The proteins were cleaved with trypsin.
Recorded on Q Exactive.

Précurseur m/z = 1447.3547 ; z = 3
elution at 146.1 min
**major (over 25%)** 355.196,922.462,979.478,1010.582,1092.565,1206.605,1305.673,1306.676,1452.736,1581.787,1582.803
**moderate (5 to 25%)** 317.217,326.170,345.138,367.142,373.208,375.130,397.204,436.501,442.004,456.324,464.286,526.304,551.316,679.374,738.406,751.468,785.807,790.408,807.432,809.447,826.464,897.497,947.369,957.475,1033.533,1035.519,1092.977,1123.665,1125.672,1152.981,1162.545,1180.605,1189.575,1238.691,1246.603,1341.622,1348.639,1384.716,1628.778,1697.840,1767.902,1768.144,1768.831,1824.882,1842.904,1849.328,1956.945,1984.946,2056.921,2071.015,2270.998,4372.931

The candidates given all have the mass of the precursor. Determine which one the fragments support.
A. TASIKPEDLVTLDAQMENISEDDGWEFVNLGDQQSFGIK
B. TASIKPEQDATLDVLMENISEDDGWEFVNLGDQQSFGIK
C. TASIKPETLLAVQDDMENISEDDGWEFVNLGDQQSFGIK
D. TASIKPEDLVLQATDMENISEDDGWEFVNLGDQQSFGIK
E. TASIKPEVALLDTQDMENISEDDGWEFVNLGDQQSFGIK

(E)
Looking at matched b and y ions, we get 20 for A, 20 for B, 21 for C, 20 for D and 23 for E.

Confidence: firm, 99%
Assigned peaks: 317.217 = y3, 464.286 = y4, 551.316 = y5, 679.374 = y6, 807.432 = y7, 922.462 = y8, 979.478 = y9, 1092.565 = y10, 1206.605 = y11, 1305.673 = y12, 1452.736 = y13, 1581.787 = y14, 1824.882 = y16, 2270.998 = y20, 373.208 = b4, 826.464 = b8, 897.497 = b9, 1010.582 = b10, 1123.665 = b11, 1238.691 = b12, 1842.904 = b17, 1956.945 = b18, 1035.519 = b19^2, 790.408 = y7-17, 1189.575 = y11-17, 355.196 = b4-18, 326.170 = internal PEV, 345.138 = internal DTQ, 375.130 = internal QDM, 397.204 = internal PEVA, 1582.803 = y14 isotope